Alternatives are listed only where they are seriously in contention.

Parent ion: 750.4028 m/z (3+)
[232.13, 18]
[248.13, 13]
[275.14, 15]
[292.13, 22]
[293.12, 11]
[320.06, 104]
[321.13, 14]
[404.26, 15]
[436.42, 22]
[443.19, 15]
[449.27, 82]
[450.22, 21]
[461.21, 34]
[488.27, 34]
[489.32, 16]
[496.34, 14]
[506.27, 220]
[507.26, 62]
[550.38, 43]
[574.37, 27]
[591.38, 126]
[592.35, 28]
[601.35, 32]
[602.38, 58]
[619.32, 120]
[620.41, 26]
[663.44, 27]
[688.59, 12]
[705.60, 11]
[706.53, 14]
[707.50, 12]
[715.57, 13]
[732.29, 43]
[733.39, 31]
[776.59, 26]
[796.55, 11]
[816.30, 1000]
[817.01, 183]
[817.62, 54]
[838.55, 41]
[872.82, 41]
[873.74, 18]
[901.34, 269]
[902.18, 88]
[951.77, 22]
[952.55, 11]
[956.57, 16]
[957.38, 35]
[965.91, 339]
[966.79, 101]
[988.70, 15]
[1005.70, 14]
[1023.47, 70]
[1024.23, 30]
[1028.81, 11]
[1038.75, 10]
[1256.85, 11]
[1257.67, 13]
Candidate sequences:
1) [+57.0215]-FDEGLPPILTALEVQGHSIR (30%)
2) FD[+57.0215]EGLPPILTALEVQGHSIR (10%)
The fragments leave the site open.
Neutral mass: 2248.187 Da
Peak annotations for the leading candidate: a2 at 292.13; b2 at 320.06; b3 at 449.27; b3 isotope at 450.22; b4-H2O at 488.27; b4 at 506.27; b4 isotope at 507.26; a5 at 591.38; b5 at 619.32; b5 isotope at 620.41; y15++ at 816.30; y16++ at 872.82; y17++ at 901.34; y18++ at 965.91; y19++ at 1023.47

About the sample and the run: Sample source (organism): Populus tremula x Populus alba. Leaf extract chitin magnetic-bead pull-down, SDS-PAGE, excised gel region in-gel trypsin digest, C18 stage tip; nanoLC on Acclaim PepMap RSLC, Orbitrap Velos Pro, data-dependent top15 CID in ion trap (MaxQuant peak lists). Experimental condition: strain: INRA 717-1B4; material: leaf; extract: chitin bead affinity pull-down, SDS-PAGE gel slice in-gel tryptic digest. Proteolysis was carried out with trypsin. Source instrument: LTQ Orbitrap Velos. The fragment scans are low resolution (about ±0.5 m/z).